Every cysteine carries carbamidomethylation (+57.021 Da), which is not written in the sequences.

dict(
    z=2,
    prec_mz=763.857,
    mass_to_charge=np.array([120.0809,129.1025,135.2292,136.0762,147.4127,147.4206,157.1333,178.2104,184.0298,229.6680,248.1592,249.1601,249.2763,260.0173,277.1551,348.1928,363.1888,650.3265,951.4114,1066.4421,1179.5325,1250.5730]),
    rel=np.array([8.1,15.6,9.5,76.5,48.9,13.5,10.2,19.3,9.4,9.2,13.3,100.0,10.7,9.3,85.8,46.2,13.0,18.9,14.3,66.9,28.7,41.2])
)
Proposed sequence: LYALDNMDDIDTK
Probability correct: 99%
Formula: C65H103N15O25S; Intensity explained: 75%; Protein match: Uncharacterized protein LOC113505497 isoform X1 (LOC113505497, A0A7E5WUS8)
Peak annotations: 249.1601 = a2, 277.1551 = b2, 136.0762 = Y immonium, 1066.4421 = y9, 348.1928 = b3, 1250.5730 = y11, 1179.5325 = y10, 129.1025 = y1-H2O, 951.4114 = y8, 248.1592 = y2, 363.1888 = y3

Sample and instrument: Species in the dataset: Spodoptera frugiperda and Trichoplusia ni. Experimental condition: strain: High Five; material: cells; extract: tryptic peptides, high pH reversed-phase prefractionated; method: MaxQuant Andromeda peak list, HCD FTMS. Digestion was done with trypsin. Fragment m/z values are singly charged equivalents where a charge could be assigned, and as recorded otherwise.